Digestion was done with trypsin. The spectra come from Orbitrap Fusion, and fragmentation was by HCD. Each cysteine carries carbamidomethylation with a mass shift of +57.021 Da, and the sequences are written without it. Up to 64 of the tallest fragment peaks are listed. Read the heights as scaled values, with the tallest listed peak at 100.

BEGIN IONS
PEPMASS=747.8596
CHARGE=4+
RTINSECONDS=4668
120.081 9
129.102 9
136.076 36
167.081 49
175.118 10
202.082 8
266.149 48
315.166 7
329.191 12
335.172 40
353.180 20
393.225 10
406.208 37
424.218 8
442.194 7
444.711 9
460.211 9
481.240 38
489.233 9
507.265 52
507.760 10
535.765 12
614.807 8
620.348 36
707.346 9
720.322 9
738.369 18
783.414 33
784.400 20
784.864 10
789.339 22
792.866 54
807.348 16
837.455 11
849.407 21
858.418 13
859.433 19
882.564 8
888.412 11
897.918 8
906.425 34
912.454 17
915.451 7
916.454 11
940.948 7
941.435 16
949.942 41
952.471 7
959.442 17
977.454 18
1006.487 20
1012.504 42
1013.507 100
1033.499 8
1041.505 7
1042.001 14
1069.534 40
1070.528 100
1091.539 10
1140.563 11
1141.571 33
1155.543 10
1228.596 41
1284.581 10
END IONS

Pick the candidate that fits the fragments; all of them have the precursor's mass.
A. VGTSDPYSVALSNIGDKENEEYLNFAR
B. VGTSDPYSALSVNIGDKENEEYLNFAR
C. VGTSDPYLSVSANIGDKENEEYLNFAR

Answer: A
Counting the matched b and y ions gives 19 for A, 16 for B and 14 for C.

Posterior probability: 99%
Fragment assignments: immonium F at 120.081, a2 at 129.102, immonium Y at 136.076, y1 at 175.118, internal SN at 202.082, internal LSN at 315.166, y3 at 393.225, b5-H2O at 442.194, y4 at 507.265, y5 at 620.348, b7 at 720.322, y6 at 783.414, b8-H2O at 789.339, y13++ at 792.866, b8 at 807.348, y14++ at 849.407, b9-H2O at 888.412, y15-NH3++ at 897.918, b9 at 906.425, y7 at 912.454, y16-H2O++ at 940.948, y16-NH3++ at 941.435, y16++ at 949.942, b10-H2O at 959.442, b10 at 977.454, y17++ at 1006.487, y18-NH3++ at 1033.499, y8 at 1041.505, y18++ at 1042.001, y19++ at 1091.539, y9 at 1155.543, y10 at 1284.581